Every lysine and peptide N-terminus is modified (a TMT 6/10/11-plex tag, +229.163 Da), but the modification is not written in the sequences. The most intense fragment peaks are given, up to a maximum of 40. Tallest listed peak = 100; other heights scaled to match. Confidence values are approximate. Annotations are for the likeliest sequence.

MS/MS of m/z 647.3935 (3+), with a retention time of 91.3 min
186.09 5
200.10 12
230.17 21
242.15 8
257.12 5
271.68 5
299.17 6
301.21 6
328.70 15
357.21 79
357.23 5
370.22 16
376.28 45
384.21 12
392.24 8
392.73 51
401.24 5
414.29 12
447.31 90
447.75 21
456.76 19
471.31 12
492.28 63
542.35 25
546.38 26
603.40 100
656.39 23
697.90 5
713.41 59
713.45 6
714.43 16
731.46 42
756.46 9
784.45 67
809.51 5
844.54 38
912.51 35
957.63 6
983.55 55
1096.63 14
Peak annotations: 186.09 -> int AN, 200.10 -> int AQ, 230.17 -> tag ion, 242.15 -> int LQ, 257.12 -> int GAQ, 299.17 -> int LQG, 301.21 -> b1, 376.28 -> y1, 414.29 -> b2, 447.31 -> y2, 471.31 -> b3, 542.35 -> b4, 546.38 -> y3, 603.40 -> y4, 656.39 -> b5, 713.41 -> b6, 714.43 -> y5-NH3, 731.46 -> y5, 756.46 -> a7, 784.45 -> b7, 844.54 -> y6, 912.51 -> b8, 957.63 -> y7, 983.55 -> b9, 1096.63 -> b10
Ranking:
- AIGANGAQAILQGVAK, 99%
PTMs: only the fixed ones
Chemical formula: C80[13C]8H152N22[15N]2O24
Calculated monoisotopic mass: 1939.1620 Da
Mass error: -1.7 ppm
Cleavages seen: 15 of 15
Taxon: Drosophila melanogaster
Measured neutral mass: 1939.159 Da

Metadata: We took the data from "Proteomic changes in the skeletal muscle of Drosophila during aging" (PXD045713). Sample origin: Drosophila melanogaster. Proteolysis: trypsin. How were the spectra acquired? On Orbitrap Fusion, using HCD.